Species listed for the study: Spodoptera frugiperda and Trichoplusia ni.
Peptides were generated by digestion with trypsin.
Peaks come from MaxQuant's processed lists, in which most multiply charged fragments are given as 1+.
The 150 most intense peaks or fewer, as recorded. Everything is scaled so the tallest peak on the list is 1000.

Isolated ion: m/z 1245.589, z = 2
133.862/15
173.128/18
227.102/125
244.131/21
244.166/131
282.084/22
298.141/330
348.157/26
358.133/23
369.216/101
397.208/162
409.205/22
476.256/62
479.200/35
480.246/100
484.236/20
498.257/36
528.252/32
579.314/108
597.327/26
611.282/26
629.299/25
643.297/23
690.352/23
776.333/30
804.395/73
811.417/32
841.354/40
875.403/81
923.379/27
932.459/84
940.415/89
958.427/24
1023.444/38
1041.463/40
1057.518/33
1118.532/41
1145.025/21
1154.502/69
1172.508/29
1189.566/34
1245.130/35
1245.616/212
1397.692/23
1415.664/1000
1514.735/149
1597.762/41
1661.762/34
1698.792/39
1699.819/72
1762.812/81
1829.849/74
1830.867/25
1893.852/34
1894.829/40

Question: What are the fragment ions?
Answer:
ion	m/z
a2	173.13
internal PE	227.10
y2	244.17
internal PEA	298.14
internal TM[Oxidation]V	348.16
internal PEAV	397.21
b4-H2O	409.21
y4	476.26
internal VMTM[Oxidation]	479.20
b5-H2O	480.25
b5	498.26
internal PEAVM	528.25
b6-H2O	579.31
b6	597.33
internal PEAVMT	629.30
y6	690.35
y7	804.40
y8	932.46
b9-H2O	958.43
b10-H2O	1057.52
y9	1118.53
y10	1189.57
y12	1415.66
y13	1514.74
y14-CH4SO	1597.76
y14	1661.76
y15	1762.81
y16-CH4SO	1829.85
y16-CH4SO isotope	1830.87
y16	1893.85

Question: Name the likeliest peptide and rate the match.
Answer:
#1 SLPEAVMTM[Oxidation]VPEAWQNDVTMPK [secure]

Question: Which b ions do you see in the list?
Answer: b5 and b6.

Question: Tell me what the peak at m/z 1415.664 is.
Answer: The ion observed at m/z 1415.664 is y12. It represents the last 12 residues (PEAWQNDVTMPK), charge 1+.

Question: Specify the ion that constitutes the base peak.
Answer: At m/z 1415.664 the ion is y12, which denotes the last 12 residues (PEAWQNDVTMPK), charge 1+.